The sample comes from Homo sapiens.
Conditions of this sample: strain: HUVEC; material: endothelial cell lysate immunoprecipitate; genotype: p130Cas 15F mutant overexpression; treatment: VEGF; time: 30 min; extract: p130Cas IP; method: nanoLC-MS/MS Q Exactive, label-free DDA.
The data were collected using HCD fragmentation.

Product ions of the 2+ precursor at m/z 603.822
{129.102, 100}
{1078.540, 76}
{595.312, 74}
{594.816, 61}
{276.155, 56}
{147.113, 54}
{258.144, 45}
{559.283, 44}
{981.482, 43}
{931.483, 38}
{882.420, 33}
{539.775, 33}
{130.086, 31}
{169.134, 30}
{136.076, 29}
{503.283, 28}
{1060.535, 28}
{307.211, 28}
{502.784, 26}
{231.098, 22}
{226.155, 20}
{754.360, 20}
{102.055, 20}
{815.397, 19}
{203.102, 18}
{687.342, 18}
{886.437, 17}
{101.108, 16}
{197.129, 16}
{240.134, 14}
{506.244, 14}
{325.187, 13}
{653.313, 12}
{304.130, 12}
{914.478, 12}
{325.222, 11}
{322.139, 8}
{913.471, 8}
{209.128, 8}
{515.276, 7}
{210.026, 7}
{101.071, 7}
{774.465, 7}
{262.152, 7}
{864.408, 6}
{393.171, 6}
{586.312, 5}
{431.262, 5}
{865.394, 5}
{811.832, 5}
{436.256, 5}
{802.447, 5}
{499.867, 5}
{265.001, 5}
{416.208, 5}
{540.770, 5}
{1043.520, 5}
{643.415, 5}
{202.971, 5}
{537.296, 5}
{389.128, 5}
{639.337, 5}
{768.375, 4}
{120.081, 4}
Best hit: KPVQTFTEEK, probability 0.99
Elemental formula: C54H87N13O18; Calculated monoisotopic mass: 1205.6292 Da; Backbone bonds with an ion: 9 of 9; Taxon: Homo sapiens
Peak labels: immonium Q (101.071), a1 (101.108), immonium E (102.055), immonium F (120.081), y1-H2O (129.102), y1-NH3 (130.086), y1 (147.113), internal PV-CO (169.134), internal PV (197.129), internal TE-CO (203.102), b2-NH3 (209.128), b2 (226.155), internal TE (231.098), y2-H2O (258.144), y2 (276.155), b3-H2O (307.211), internal PVQ (325.187), b3 (325.222), b4-NH3 (436.256), y4 (506.244), y9^2 (539.775), prec-H2O^2 (594.816), prec-NH3^2 (595.312), y5 (653.313), y6 (754.360), b7 (802.447), y7-H2O (864.408), y7-NH3 (865.394), y7 (882.420), b8-H2O (913.471), b8 (931.483), y8 (981.482), b9 (1060.535), y9 (1078.540)